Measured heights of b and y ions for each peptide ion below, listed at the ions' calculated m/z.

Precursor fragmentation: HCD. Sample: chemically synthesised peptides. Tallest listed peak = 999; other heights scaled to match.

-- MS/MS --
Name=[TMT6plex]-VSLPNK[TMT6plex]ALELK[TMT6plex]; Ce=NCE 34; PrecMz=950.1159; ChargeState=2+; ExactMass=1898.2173
mass/charge  relative abundance  Ion
329.239  659  b1
376.276  619  y1
416.271  759  b2
489.360  529  y2
529.355  999  b3
549.358  50  b6^2+
580.394  90  y6^2+
584.876  70  b7^2+
618.402  280  y3
626.407  30  b4
641.418  120  b8^2+
685.942  929  y8^2+
705.940  370  b9^2+
731.486  180  y4
740.450  70  b5
742.484  290  y9^2+
762.482  180  b10^2+
786.000  500  y10^2+
802.524  230  y5
1097.708  120  b6
1159.781  40  y6
1168.745  100  b7
1273.824  60  y7
1281.829  110  b8
1370.877  599  y8
1410.872  140  b9
1483.961  50  y9
1523.956  70  b10
1570.993  140  y10

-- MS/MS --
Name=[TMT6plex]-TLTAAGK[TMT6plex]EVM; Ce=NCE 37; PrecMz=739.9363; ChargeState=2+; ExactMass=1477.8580
mass/charge  relative abundance  Ion
331.218  689  b1
444.302  400  b2
545.350  519  b3
551.355  180  b7^2+
615.877  999  b8^2+
616.387  789  b4
665.411  450  b9^2+
687.424  440  b5
735.427  150  y4
744.445  170  b6
792.449  549  y5
863.486  470  y6
934.523  450  y7
1035.571  569  y8
1148.655  360  y9

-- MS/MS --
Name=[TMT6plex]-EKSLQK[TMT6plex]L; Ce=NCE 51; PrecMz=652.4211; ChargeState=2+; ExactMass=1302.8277
mass/charge  relative abundance  Ion
132.102  20  y1
344.216  40  b4^2+
359.213  20  b1
487.308  919  b2
489.360  200  y2
574.340  999  b3
617.418  100  y3
687.424  160  b4
730.502  30  y4
815.482  60  b5
817.534  30  y5

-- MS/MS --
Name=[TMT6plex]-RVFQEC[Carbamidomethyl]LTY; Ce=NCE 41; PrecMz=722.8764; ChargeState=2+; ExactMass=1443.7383
mass/charge  relative abundance  Ion
182.081  509  y1
283.129  300  y2
380.737  370  b4^2+
386.271  310  b1
445.258  999  b5^2+
485.340  70  b2
525.274  759  b6^2+
581.816  70  b7^2+
632.408  280  b3
760.467  220  b4
889.509  420  b5
1049.540  140  b6
1162.624  20  b7

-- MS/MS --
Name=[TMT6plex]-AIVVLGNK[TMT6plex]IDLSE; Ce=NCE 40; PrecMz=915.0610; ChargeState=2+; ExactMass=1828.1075
mass/charge  relative abundance  Ion
235.092  20  y2
301.207  999  b1
414.291  939  b2
513.360  959  b3
612.428  579  b4
627.421  150  b8^2+
683.963  50  b9^2+
725.512  200  b5
741.476  380  b10^2+
782.534  80  b6
798.018  20  b11^2+
841.534  20  b12^2+
896.577  70  b7
933.545  60  y6
1047.588  30  y7
1104.610  110  y8
1217.694  80  y9
1253.835  10  b8
1316.762  50  y10
1415.831  30  y11
1528.915  10  y12

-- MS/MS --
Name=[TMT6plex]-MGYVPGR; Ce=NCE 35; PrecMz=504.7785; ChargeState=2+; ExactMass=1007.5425
mass/charge  relative abundance  Ion
175.119  619  y1
232.140  20  y2
329.193  330  y3
361.211  190  b1
418.232  140  b2
428.262  70  y4
581.295  799  b3
591.325  30  y5
648.346  330  y6
680.364  999  b4
834.438  120  b6

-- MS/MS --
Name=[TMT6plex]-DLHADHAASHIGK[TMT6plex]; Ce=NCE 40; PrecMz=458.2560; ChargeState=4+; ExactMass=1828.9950
mass/charge  relative abundance  Ion
298.174  140  b3^2+
306.826  20  b6^3+
333.692  20  b4^2+
342.224  30  y4^2+
345.197  460  b1
376.276  140  y1
391.206  120  b5^2+
433.297  999  y2
458.281  370  b2
459.735  350  b6^2+
495.254  260  b7^2+
525.306  20  y8^2+
530.772  120  b8^2+
546.381  310  y3
574.288  50  b9^2+
595.340  140  b3
666.377  60  b4
770.472  40  y5
781.404  300  b5
841.509  40  y6
989.500  20  b7
1060.537  20  b8

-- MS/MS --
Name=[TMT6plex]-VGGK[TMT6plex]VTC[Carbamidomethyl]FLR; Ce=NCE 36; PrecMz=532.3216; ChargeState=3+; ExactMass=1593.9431
mass/charge  relative abundance  Ion
175.119  999  y1
288.203  60  y2
329.239  200  b1
386.260  70  b2
400.773  210  b4^2+
435.271  60  y3
443.282  20  b3
450.308  250  b5^2+
500.831  280  b6^2+
580.847  769  b7^2+
595.302  50  y4
605.352  60  y8^2+
633.863  619  y9^2+
654.381  759  b8^2+
710.923  519  b9^2+
795.418  80  y6
1209.698  60  y8
1266.719  70  y9

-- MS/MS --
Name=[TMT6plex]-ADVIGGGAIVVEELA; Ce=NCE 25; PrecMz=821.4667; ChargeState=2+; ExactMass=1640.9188
mass/charge  relative abundance  Ion
203.139  129  y2
332.182  97  y3
461.224  64  y4
515.303  97  b3
560.293  64  y5
628.387  161  b4
685.408  64  b5
742.430  64  b6
799.451  97  b7
870.488  709  b8
983.572  999  b9
1082.641  999  b10
1181.709  451  b11
1310.752  161  b12
1439.794  129  b13

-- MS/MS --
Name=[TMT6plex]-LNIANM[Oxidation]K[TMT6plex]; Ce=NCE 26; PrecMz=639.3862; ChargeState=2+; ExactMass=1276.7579
mass/charge  relative abundance  Ion
343.254  999  b1
376.276  310  y1
457.297  509  b2
523.311  140  y2
570.381  639  b3
637.354  310  y3
641.418  380  b4
708.391  619  y4
755.461  240  b5
821.475  250  y5
902.497  120  b6
935.518  839  y6

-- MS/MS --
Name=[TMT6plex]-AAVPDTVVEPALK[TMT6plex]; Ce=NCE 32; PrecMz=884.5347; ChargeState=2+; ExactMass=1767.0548
mass/charge  relative abundance  Ion
301.207  130  b1
372.244  539  b2
376.276  190  y1
471.313  999  b3
489.360  90  y2
560.397  10  y3
649.382  10  y10^2+
657.450  599  y4
683.393  170  b5
784.440  50  b6
786.492  140  y5
883.509  80  b7
885.561  549  y6
982.577  70  b8
984.629  40  y7
1085.677  100  y8
1111.620  130  b9
1200.704  20  y9
1279.710  40  b11
1297.756  410  y10
1392.794  20  b12
1396.825  30  y11
1467.862  20  y12

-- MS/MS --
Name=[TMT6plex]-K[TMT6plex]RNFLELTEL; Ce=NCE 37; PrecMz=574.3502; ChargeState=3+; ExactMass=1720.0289
mass/charge  relative abundance  Ion
132.102  190  y1
261.145  10  y2
294.218  20  b1^2+
429.290  20  b3^2+
502.824  60  b4^2+
559.366  120  b5^2+
587.428  10  b1
623.887  999  b6^2+
680.429  270  b7^2+
730.953  140  b8^2+
795.474  100  b9^2+